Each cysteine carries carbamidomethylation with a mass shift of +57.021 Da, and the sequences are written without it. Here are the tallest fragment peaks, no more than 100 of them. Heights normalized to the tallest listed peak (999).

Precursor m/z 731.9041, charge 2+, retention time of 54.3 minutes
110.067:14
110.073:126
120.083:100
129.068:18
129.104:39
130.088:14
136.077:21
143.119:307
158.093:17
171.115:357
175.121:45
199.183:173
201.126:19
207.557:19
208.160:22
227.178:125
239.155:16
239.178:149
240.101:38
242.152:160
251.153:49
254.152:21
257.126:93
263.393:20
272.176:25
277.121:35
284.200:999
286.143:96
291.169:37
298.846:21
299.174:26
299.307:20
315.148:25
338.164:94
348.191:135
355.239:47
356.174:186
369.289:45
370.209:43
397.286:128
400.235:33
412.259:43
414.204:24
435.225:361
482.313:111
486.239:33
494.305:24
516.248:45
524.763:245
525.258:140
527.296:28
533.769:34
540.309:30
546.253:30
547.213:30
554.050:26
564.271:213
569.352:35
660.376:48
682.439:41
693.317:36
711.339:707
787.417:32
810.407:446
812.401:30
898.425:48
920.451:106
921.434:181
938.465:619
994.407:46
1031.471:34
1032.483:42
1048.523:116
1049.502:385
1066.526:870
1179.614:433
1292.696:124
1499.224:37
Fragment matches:
291.169 y3
348.191 y4
435.225 y5
564.271 y6
711.339 y7
356.174 y7^2
810.407 y8
938.465 y9
1066.526 y10
533.769 y10^2
1179.614 y11
1292.696 y12
171.115 b2
284.200 b3
397.286 b4
129.104 y1-H2O
130.088 y1-NH3
546.253 y6-H2O
920.451 y9-H2O
921.434 y9-NH3
1048.523 y10-H2O
1049.502 y10-NH3
524.763 y10-H2O^2
525.258 y10-NH3^2
143.119 a2
369.289 a4
199.183 int. IL-CO
227.178 int. IL
242.152 int. IQ
257.126 int. QQ
277.121 int. FE
355.239 int. LIQ
120.083 immonium F
Likeliest peptide: GILIQQVFESGGSK
Confidence in the match: 99%
PTMs: none
Chemical formula: C65H107N17O21
Theoretical neutral mass: 1461.7827 Da
Mass error: +7.4 ppm
Cleavages seen: 10 of 13
Protein: Autoimmune regulator (AIRE, O43918)
Position in protein: 208-221
Taxon: Homo sapiens
Observed mass: 1461.794 Da
Order taken from the database: G1-I2, G12-K14

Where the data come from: Taxon: Homo sapiens. Spectra were acquired by HCD fragmentation.